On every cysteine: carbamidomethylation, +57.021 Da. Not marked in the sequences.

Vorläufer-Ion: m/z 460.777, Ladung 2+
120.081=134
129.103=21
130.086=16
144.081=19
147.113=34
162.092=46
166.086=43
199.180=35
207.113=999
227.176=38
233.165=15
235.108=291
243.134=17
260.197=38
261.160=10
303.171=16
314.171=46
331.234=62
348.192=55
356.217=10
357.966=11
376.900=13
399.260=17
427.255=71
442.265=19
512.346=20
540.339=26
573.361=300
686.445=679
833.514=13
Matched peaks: {"120.08": "imm(F)", "129.10": "y1-H2O", "130.09": "y1-NH3", "147.11": "y1", "199.18": "int(LL-CO)", "207.11": "a2", "227.18": "int(LL)", "233.17": "int(FL-CO)", "235.11": "b2", "243.13": "int(LE)", "260.20": "y2", "261.16": "int(FL)", "314.17": "int(LEA)", "331.23": "y3", "348.19": "b3", "356.22": "int(LLE)", "427.26": "int(LLEA)", "442.27": "y4-H2O", "573.36": "y5", "686.45": "y6", "833.51": "y7"}
Best hit: SFLLEALK
Assignment confidence: 99%
Other possibilities: none
Modifications: none
Molecular formula: C44H73N9O12
Bonds covered: 6 of 7
Organism: Homo sapiens
Neutral mass: 919.539 Da

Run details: organism=Homo sapiens. How were the ions fragmented? By HCD.